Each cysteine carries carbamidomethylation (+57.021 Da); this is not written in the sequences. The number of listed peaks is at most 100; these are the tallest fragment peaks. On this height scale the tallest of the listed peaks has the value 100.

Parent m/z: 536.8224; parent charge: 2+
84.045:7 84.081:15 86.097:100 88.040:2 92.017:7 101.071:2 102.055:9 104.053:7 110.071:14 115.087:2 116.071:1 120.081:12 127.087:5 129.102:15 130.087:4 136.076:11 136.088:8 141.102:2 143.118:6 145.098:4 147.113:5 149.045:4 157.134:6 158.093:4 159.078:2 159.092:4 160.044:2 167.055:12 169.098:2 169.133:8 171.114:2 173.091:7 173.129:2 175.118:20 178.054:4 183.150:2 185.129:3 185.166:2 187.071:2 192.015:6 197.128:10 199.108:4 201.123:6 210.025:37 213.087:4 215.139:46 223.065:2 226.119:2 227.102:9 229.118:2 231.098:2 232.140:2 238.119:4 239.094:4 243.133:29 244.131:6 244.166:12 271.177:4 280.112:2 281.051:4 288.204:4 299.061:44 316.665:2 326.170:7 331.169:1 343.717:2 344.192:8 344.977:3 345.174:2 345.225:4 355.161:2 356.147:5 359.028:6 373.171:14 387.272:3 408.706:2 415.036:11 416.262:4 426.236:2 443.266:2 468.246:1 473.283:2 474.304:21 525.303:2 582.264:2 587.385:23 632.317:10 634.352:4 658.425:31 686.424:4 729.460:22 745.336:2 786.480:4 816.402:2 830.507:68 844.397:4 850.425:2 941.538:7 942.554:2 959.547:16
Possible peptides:
1. IETAALSVIR 99%
Chemical formula: C47H85N13O15
Precursor mass error: +1.3 ppm
Bonds covered: 9 of 9
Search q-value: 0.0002
Precursor neutral mass: 1071.630 Da
Order not shown by the fragments: none
Assigned peaks: 84.045 [immonium E-H2O]; 86.097 [immonium L/I]; 102.055 [immonium E]; 145.098 [int TA-CO]; 157.134 [int AL-CO]; 158.093 [y1-NH3]; 173.091 [int TA]; 173.129 [int LS-CO]; 175.118 [y1]; 185.129 [int AL]; 201.123 [int LS]; 213.087 [int ET-H2O]; 215.139 [a2]; 231.098 [int ET]; 243.133 [b2]; 271.177 [y2-NH3]; 288.204 [y2]; 326.170 [b3-H2O]; 373.171 [int ETAA]; 387.272 [y3]; 468.246 [b5-H2O]; 474.304 [y4]; 587.385 [y5]; 658.425 [y6]; 729.460 [y7]; 830.507 [y8]; 941.538 [y9-H2O]; 959.547 [y9]

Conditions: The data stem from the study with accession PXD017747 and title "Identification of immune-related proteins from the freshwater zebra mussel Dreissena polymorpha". The sample originates from Dreissena polymorpha. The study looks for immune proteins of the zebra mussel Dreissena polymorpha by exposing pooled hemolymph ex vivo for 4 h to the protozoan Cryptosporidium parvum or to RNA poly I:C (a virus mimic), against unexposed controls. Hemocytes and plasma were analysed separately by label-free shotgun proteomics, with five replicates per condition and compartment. Cleaved with trypsin. Analysis was carried out on Q Exactive HF.